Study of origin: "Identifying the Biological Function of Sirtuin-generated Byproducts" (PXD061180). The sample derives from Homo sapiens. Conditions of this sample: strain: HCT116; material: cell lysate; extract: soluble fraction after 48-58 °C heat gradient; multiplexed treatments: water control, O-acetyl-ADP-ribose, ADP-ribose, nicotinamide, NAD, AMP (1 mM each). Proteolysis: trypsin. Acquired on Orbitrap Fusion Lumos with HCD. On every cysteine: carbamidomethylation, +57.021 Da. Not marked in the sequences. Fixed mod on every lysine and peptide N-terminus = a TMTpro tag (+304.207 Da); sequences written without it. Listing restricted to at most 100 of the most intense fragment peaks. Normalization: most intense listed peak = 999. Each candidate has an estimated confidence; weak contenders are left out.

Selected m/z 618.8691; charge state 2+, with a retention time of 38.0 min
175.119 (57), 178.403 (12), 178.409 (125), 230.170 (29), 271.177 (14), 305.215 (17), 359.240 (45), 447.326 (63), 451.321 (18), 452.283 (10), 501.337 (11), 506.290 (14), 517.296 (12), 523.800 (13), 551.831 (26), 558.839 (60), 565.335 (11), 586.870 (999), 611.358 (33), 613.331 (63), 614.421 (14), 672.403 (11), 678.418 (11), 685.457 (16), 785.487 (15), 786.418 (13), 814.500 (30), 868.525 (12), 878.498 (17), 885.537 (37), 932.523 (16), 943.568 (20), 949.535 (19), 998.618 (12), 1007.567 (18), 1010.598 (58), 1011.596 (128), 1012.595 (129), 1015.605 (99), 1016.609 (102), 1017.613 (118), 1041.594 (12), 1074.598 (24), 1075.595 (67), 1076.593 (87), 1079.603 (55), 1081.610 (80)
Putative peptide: M[Oxidation]ILAEAIR (confidence 90%)
PTMs: oxidation on M1; Molecular formula: C48[13C]7H98N12[15N]2O15S; Calculated mass: 1235.7232 Da; Precursor error: +0.3 ppm; Matched intensity: 47%; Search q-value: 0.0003; Neutral mass: 1235.724 Da; Specificity: one end was not made by the enzyme; Residues the ladder does not order: A4-E5
Annotation: y1 (175.12), y2-NH3 (271.18), intact tag (305.22), y3 (359.24), b2-CH4SO (501.34), b2 (565.34), precursor-CH4SO++ (586.87), b3-CH4SO (614.42), y6 (672.40), b3 (678.42), b4-CH4SO (685.46), y7 (785.49), b5-CH4SO (814.50), b5 (878.50), b6-CH4SO (885.54), b6 (949.54), b7-CH4SO (998.62)